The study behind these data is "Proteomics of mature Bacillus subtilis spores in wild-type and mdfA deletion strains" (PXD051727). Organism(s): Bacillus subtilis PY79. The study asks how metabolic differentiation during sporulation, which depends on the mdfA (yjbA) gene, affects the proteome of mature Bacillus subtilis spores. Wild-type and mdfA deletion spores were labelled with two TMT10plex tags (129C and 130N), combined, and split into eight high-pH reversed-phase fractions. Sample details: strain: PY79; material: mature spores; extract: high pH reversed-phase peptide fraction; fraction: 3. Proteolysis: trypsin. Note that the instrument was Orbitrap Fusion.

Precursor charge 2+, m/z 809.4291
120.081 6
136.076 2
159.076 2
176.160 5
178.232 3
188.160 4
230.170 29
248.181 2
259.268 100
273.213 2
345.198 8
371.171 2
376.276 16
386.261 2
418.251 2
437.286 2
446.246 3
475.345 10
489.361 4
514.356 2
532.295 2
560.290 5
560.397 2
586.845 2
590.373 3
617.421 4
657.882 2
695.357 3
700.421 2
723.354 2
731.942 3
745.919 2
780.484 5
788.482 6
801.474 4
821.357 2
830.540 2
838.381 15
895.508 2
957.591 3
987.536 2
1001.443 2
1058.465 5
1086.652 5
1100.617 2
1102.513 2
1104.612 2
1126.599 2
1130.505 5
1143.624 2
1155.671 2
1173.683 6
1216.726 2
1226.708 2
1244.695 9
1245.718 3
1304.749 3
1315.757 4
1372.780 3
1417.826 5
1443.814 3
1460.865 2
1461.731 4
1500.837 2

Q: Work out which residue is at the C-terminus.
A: Lysine [K].

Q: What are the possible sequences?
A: (tmt)-DTNYDYGAIK(tmt)
Estimated probability: 99%

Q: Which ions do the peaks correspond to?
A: {"230.170": "tag ion", "376.276": "y1", "838.381": "b5", "345.198": "b1", "560.290": "b3", "780.484": "y5", "1058.465": "b7", "489.361": "y2", "617.421": "y4", "695.357": "a4", "446.246": "b2", "418.251": "a2", "723.354": "b4", "532.295": "a3", "895.508": "y6", "1001.443": "b6", "821.357": "b5-NH3", "560.397": "y3", "136.076": "Y immonium"}

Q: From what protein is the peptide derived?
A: Extracellular metalloprotease (mpr, P39790), residues 191 to 200.